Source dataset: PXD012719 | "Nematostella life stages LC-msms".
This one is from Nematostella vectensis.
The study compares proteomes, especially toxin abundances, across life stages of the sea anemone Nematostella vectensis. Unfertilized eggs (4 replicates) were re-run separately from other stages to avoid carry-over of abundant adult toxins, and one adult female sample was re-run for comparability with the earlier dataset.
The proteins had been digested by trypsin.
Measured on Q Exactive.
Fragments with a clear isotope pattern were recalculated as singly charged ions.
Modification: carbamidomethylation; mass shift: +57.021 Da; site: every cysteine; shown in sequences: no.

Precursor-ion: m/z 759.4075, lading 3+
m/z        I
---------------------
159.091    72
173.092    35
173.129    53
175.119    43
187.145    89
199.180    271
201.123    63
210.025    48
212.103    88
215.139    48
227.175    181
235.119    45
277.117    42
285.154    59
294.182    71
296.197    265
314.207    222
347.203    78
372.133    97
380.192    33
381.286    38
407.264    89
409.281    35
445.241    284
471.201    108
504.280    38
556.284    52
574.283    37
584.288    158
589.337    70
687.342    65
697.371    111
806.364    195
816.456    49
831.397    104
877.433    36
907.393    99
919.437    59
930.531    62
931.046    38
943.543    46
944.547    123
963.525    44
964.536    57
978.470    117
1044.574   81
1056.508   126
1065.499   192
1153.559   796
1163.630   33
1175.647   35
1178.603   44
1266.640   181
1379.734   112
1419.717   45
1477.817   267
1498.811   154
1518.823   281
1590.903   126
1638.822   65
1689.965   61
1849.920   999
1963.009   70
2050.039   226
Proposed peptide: LLSLPNCVILPHIGSAEDATR
Match probability: 99%
Elemental formula: C99H166N28O31S
Calculated mass: 2275.1995 Da
Share of listed intensity explained: 58%
Cleavages seen: 11 of 20
Protein match: Glyoxylate reductase/hydroxypyruvate reductase (NEMVEDRAFT_v1g159915, A7RL06)
Position in protein: 298-318
Protein's organism: Nematostella vectensis
Ion assignments: {"173.092": "AT internal", "173.129": "LS-CO internal", "175.119": "y1", "199.180": "a2", "201.123": "LS internal", "212.103": "PN internal", "227.175": "b2", "235.119": "PH internal", "296.197": "b3-H2O", "314.207": "b3", "347.203": "y3", "372.133": "PNC internal", "409.281": "b4-H2O", "471.201": "PNCV internal", "584.288": "PNCVI internal", "697.371": "PNCVIL internal", "806.364": "y8", "1056.508": "y10", "1153.559": "y11", "1266.640": "y12", "1379.734": "y13", "1638.822": "y15", "1849.920": "y17", "1963.009": "y18", "2050.039": "y19"}